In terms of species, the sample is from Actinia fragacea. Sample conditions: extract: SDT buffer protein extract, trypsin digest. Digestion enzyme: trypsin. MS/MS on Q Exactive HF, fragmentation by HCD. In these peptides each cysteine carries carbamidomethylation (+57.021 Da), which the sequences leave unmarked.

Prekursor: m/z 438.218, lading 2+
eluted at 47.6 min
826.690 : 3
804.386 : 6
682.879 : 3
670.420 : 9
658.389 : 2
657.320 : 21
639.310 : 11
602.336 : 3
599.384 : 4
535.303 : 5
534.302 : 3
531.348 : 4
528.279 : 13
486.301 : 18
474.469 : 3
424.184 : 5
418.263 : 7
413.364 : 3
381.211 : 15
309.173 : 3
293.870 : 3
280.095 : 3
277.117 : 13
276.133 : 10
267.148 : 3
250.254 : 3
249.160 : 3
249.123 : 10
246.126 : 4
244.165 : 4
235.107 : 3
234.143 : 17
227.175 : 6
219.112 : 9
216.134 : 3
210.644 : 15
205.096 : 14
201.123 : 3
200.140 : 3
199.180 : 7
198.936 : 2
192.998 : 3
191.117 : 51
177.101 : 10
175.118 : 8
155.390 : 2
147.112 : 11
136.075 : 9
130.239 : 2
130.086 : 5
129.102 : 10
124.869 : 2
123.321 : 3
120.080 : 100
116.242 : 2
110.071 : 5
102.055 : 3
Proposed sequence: AFEFFSK
Match confidence: firm
Mods: none
Monoisotopic mass: 874.4225 Da
Order not fixed by the main ion series: none
Peak identities:
- 120.08: imm F
- 191.12: a(2)+
- 657.32: y(5)+
- 234.14: y(2)+
- 381.21: y(3)+
- 528.28: y(4)+
- 277.12: internal-FE
- 147.11: y(1)+
- 639.31: y(5)-H2O+
- 129.10: y(1)-H2O+
- 249.12: internal-FE-CO
- 219.11: b(2)+
- 804.39: y(6)+
- 130.09: y(1)-NH3+
- 424.18: internal-FEF
- 235.11: internal-FS
- 102.06: imm E
- 216.13: y(2)-H2O+